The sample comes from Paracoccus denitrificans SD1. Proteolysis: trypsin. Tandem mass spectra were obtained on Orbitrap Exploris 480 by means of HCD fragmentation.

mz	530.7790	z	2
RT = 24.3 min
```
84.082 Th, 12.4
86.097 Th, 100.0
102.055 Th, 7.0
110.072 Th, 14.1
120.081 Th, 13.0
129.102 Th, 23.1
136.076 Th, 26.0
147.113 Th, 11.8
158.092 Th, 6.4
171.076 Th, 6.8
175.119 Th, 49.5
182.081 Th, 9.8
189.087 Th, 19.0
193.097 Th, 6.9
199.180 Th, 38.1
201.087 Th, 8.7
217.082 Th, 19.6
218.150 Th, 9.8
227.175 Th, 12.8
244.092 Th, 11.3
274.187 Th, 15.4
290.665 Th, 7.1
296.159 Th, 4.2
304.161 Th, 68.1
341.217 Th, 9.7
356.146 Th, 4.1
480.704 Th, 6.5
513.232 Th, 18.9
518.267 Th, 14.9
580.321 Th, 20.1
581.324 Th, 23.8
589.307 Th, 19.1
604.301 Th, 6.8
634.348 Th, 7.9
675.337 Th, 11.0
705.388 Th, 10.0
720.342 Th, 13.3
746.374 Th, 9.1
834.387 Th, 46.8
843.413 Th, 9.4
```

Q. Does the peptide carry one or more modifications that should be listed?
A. Nope.

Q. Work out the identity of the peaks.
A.
y1 +R 175.119
y5 518.267
y6 +A 589.307
y7 +M 720.342
y8 +N 834.387
b2 +II 227.175
b3 +N 341.217
y1-NH3 158.092
a2 199.180
imm L/I 86.097

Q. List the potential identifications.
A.
1) IINMASQAGR (prob. 90%)

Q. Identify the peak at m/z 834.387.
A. mz=834.387; ion=y8; description=the last 8 residues (NMASQAGR), charge 1+

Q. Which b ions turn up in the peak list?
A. b2 and b3.